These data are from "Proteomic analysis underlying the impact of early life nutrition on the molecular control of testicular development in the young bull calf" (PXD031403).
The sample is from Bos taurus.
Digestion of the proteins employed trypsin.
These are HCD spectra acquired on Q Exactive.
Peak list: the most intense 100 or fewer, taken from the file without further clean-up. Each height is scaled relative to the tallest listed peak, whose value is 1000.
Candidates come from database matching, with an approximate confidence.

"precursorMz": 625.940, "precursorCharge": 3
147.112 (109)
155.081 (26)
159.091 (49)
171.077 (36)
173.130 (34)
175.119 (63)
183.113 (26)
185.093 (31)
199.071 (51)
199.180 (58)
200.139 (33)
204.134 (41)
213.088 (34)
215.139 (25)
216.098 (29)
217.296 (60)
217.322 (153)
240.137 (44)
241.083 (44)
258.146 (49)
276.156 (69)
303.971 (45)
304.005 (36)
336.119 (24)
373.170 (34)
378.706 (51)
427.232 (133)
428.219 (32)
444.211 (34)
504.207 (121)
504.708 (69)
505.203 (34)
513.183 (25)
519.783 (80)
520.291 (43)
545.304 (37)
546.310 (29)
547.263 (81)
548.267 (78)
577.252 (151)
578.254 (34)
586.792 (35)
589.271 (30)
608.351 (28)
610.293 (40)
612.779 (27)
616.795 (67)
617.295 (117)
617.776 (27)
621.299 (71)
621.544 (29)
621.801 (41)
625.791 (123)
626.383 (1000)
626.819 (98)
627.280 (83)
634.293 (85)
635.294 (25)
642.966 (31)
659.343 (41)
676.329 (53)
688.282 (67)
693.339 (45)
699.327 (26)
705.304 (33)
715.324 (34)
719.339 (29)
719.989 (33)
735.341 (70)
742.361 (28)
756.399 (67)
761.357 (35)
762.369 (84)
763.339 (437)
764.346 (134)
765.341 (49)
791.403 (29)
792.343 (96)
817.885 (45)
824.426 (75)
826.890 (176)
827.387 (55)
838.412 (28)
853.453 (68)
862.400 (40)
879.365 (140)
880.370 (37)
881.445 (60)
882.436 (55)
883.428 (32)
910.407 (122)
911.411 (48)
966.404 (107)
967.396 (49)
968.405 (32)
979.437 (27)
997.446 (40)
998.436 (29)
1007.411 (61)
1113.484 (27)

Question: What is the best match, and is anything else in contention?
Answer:
* RFQDSEFSSSQGEDEK, probability 0.99

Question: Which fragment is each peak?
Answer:
m/z 147.112: y1 +K
m/z 276.156: y2 +E
m/z 577.252: y5 +GED
m/z 705.304: y6 +Q
m/z 792.343: y7 +S
m/z 879.365: y8 +S
m/z 966.404: y9 +S
m/z 1113.484: y10 +F
m/z 547.263: b4
m/z 634.293: b5 +S
m/z 763.339: b6 +E
m/z 910.407: b7 +F
m/z 997.446: b8 +S
m/z 258.146: y2-H2O
m/z 373.170: y3-H2O
m/z 688.282: y6-NH3
m/z 979.437: b8-H2O
m/z 735.341: a6
m/z 578.254: y5 M+1
m/z 635.294: b5 M+1
m/z 764.346: b6 M+1
m/z 880.370: y8 M+1
m/z 911.411: b7 M+1